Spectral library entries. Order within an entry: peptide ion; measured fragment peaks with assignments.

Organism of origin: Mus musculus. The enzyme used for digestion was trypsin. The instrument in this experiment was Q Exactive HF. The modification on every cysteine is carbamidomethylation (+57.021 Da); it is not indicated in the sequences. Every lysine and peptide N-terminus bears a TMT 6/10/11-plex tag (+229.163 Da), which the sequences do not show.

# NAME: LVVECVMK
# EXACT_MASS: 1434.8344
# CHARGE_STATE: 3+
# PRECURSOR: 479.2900
# MZ, rel_int, label
102.056, 19, imm. E
104.053, 9, imm. M
116.017, 6, 
120.081, 10, 
133.043, 36, imm. C(cam)
155.118, 4, 
173.150, 2, 
176.160, 2, 
181.061, 6, 
199.072, 2, 
215.085, 2, 
230.158, 2, 
230.171, 63, tag ion
232.112, 11, 
273.214, 2, 
315.260, 14, a1
343.255, 62, b1
376.276, 82, y1
386.261, 4, 
414.328, 14, a2
430.195, 2, 
430.287, 4, 
441.318, 7, 
442.324, 100, b2
447.314, 4, 
458.282, 4, 
506.316, 5, 
507.317, 96, y2
513.397, 6, a3
540.394, 2, 
541.393, 65, b3
605.352, 4, 
606.390, 17, y3
642.440, 11, a4
669.435, 2, 
670.435, 53, b4
739.456, 29, 
766.417, 5, y4
802.473, 12, a5
830.466, 10, b5
How sure: probable, 90%

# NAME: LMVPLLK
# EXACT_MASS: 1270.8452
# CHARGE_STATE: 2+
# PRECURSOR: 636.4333
# MZ, rel_int, label
110.072, 3, 
120.081, 12, 
173.150, 5, 
175.120, 4, 
176.160, 6, 
181.098, 4, 
183.150, 6, internal-PL-CO
186.153, 5, 
188.160, 7, 
211.145, 9, internal-PL
229.167, 4, 
230.171, 100, tag ion
248.181, 3, 
288.659, 6, 
315.260, 25, a1
317.202, 4, 
324.228, 4, internal-PLL
343.255, 61, b1
376.276, 43, y1
430.285, 4, 
446.300, 12, a2
474.296, 85, b2
489.361, 24, y2
542.371, 5, 
544.380, 3, 
545.370, 17, a3
557.388, 3, 
573.364, 37, b3
602.446, 7, y3
607.281, 4, 
667.321, 3, 
699.498, 73, y4
755.505, 3, a5
772.478, 5, 
783.504, 7, b5
798.568, 8, y5
929.609, 6, y6
1043.590, 3, 
1114.735, 4, 
1117.737, 4, 
How sure: confident, 99%

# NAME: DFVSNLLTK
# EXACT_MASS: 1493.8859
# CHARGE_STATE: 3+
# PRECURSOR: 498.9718
# MZ, rel_int, label
110.072, 16, 
120.081, 16, imm. F
175.119, 16, 
175.148, 6, 
202.082, 5, internal-SN
230.171, 70, tag ion
237.135, 5, 
247.198, 7, 
261.186, 12, 
273.212, 9, 
279.195, 9, 
301.208, 6, 
301.244, 5, 
343.255, 14, 
345.198, 43, b1
360.225, 9, 
376.276, 53, y1
386.759, 11, 
413.227, 5, 
414.292, 5, 
429.302, 15, 
456.340, 10, 
464.271, 22, a2
477.324, 100, y2
487.309, 6, 
492.266, 74, b2
563.341, 16, a3
569.423, 14, 
572.397, 6, y3-H2O
590.408, 29, y3
591.335, 40, b3
650.372, 5, a4
660.356, 30, b4-H2O
678.367, 32, b4
719.445, 24, 
747.390, 6, 
764.415, 15, a5
774.401, 14, b5-H2O
792.411, 56, b5
905.493, 6, b6
How sure: confident, 99%

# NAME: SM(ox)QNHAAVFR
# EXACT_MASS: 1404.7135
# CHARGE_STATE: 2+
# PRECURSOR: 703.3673
# MZ, rel_int, label
110.072, 46, imm. H
158.092, 11, y1-NH3
175.119, 57, y1
195.077, 11, 
222.992, 69, 
230.171, 65, tag ion
241.002, 93, 
247.197, 11, 
289.208, 41, a1
305.161, 13, y2-NH3
317.203, 18, b1
371.008, 29, 
376.207, 35, 
390.204, 46, 
391.710, 16, 
408.206, 15, 
422.204, 17, b5++
425.723, 61, 
457.721, 12, b6++
461.242, 42, 
492.294, 12, y4
563.332, 13, y5
586.787, 12, 
628.840, 36, 
642.343, 37, b4-CH4SO
662.855, 13, 
671.366, 100, prec-CH4SO++
700.389, 13, y6
751.406, 12, 
779.402, 17, b5-CH4SO
814.431, 11, y7
850.439, 12, b6-CH4SO
921.477, 11, b7-CH4SO
942.492, 14, y8
999.516, 26, 
1025.533, 15, y9-CH4SO
1112.561, 15, 
1183.598, 30, 
1184.598, 51, 
1186.610, 35, 
How sure: confident, 99%

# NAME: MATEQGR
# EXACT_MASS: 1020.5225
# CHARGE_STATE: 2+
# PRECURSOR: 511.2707
# MZ, rel_int, label
101.072, 31, imm. Q
102.056, 16, imm. E
110.072, 13, 
112.088, 34, imm. R-NH3
115.087, 18, 
116.071, 21, 
158.093, 64, y1-NH3
173.150, 6, 
175.119, 71, y1
186.153, 11, 
188.160, 11, 
215.114, 23, y2-NH3
230.171, 100, tag ion
232.141, 11, y2
240.098, 6, 
325.163, 6, 
326.145, 12, 
333.216, 18, a1
343.173, 11, y3-NH3
360.199, 46, y3
361.212, 28, b1
404.255, 6, a2
432.248, 38, b2
503.294, 34, 
515.285, 17, b3-H2O
519.262, 39, 
533.297, 41, b3
590.288, 6, y5
632.347, 13, 
634.344, 16, a4
661.326, 29, y6
662.339, 50, b4
679.365, 14, 
792.368, 19, 
849.391, 6, 
850.392, 6, 
863.406, 31, 
864.407, 69, 
866.417, 40, 
867.414, 53, 
How sure: confident, 99%